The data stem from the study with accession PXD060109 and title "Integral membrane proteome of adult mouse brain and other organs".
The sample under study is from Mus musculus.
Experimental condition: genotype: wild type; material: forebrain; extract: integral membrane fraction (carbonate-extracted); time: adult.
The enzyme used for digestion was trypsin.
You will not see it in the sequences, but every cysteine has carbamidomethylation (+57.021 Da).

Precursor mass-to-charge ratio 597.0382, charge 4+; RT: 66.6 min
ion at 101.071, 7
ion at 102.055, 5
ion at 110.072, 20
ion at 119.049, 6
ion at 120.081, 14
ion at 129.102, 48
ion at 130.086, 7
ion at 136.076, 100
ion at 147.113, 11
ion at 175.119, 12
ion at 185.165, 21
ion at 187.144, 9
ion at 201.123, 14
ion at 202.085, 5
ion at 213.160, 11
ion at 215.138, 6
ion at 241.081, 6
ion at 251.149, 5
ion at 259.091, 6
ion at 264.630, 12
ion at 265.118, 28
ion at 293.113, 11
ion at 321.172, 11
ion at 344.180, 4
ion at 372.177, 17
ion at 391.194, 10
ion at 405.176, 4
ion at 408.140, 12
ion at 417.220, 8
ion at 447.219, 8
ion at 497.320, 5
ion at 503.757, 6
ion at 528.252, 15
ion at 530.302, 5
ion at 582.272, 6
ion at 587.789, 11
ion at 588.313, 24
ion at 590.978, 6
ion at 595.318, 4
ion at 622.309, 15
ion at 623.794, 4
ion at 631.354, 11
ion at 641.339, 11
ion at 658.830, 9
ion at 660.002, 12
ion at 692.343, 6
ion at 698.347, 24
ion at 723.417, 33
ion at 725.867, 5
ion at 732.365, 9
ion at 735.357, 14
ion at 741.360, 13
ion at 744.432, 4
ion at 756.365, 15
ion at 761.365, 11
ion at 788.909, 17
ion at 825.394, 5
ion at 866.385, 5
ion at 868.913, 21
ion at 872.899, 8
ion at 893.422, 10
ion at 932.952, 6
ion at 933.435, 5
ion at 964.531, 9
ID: YEDIKSKEEQELHDIHS[Formyl]TR (0.60) / YEDIKSKEEQELHDIHST[Formyl]R (0.30)
From protein: Neuronal membrane glycoprotein M6-a (Gpm6a, P35802)
Location: 251-269
Peak labels for the leading candidate: 101.071 (immonium Q), 102.055 (immonium E), 110.072 (immonium H), 136.076 (immonium Y), 175.119 (y1), 241.081 (int(EE-H2O)), 251.149 (int(LH)), 259.091 (int(EE)), 264.630 (y4²⁺), 265.118 (a2), 293.113 (b2), 321.172 (y5²⁺), 391.194 (y3), 408.140 (b3), 447.219 (y7²⁺), 503.757 (y8²⁺), 528.252 (y4), 582.272 (b14³⁺), 622.309 (y15³⁺), 623.794 (y10-NH3²⁺), 641.339 (y5), 660.002 (y16³⁺), 698.347 (y17³⁺), 741.360 (y18³⁺), 756.365 (y6), 825.394 (y13²⁺), 868.913 (y14²⁺), 872.899 (b14²⁺), 893.422 (y7), 932.952 (y15²⁺)